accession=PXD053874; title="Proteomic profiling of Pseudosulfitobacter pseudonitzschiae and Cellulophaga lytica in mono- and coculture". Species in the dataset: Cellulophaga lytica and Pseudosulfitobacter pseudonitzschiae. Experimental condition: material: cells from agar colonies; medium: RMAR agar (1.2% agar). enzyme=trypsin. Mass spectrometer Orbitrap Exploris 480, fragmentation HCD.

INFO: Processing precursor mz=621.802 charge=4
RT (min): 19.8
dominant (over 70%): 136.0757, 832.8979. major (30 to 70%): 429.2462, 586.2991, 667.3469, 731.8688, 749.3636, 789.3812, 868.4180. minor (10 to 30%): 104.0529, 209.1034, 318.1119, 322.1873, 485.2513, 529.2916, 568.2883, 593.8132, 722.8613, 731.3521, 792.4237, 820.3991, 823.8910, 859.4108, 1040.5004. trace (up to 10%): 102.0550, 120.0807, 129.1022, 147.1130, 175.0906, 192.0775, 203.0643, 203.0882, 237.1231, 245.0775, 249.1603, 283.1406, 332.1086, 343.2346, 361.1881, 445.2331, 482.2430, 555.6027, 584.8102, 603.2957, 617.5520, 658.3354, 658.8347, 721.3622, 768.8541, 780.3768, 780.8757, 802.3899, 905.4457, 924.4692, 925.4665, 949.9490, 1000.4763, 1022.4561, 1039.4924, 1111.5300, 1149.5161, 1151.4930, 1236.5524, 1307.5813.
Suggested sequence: AHLYTYASDEFEGRETGKPGQK, probability 99%
Chemical formula: C109H162N30O37; Calculated monoisotopic mass: 2483.1717 Da; Share of listed intensity explained: 83%; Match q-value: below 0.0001; Species: Cellulophaga lytica; Neutral mass: 2483.179 Da
Matched peaks: 102.0550: imm E; 120.0807: imm F; 129.1022: y1-H2O; 136.0757: imm Y; 147.1130: y1; 203.0643: internal SD; 209.1034: b2; 245.0775: internal DE; 283.1406: internal PGQ; 322.1873: b3; 332.1086: internal SDE; 429.2462: y4; 445.2331: y12^3; 485.2513: b4; 529.2916: y10^2; 555.6027: y15^3; 568.2883: b5-H2O; 584.8102: y11-H2O^2; 586.2991: b5; 593.8132: y11^2; 658.3354: y12-H2O^2; 658.8347: y12-NH3^2; 667.3469: y12^2; 722.8613: y13-H2O^2; 731.3521: b6-H2O; 731.8688: y13^2; 749.3636: b6; 780.3768: y14-H2O^2; 780.8757: y14-NH3^2; 789.3812: y14^2; 802.3899: b7-H2O; 820.3991: b7; 823.8910: y15-H2O^2; 832.8979: y15^2; 859.4108: y16-H2O^2; 868.4180: y16^2; 949.9490: y17^2; 1000.4763: y18^2; 1022.4561: b9; 1151.4930: b10